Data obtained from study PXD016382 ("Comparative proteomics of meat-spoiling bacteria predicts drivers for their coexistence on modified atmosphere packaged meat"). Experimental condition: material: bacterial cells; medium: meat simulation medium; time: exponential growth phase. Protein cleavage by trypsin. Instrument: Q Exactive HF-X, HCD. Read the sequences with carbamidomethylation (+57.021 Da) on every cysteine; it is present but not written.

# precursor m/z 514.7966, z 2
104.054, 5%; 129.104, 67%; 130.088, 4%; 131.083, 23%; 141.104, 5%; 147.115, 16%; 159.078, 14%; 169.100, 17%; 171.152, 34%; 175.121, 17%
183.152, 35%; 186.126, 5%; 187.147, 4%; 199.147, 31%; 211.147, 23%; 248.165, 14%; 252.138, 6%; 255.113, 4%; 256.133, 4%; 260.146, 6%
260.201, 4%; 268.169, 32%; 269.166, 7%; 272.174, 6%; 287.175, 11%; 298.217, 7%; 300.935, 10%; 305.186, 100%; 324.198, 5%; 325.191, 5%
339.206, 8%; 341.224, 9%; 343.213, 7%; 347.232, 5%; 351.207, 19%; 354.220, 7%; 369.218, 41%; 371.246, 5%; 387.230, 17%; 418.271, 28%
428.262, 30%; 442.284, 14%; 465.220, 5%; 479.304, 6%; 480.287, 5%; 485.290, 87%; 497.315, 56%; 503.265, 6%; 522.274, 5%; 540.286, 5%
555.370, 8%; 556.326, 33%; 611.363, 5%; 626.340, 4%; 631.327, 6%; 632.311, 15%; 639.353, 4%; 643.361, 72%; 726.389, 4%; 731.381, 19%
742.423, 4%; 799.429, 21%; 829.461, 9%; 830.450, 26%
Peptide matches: {"VVVVQ[Deamidated]EAQR": "85%", "something unlisted": "15%"}
Mods: deamidation on Q5
Error: +12.1 ppm
Backbone bonds with an ion: 5 of 8
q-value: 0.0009
Residues the ladder does not order: E6-Q8
Assigned peaks:
171.152 a2
175.121 y1
199.147 b2
252.138 y4++
298.217 b3
503.265 y4
632.311 y5
731.381 y6
830.450 y7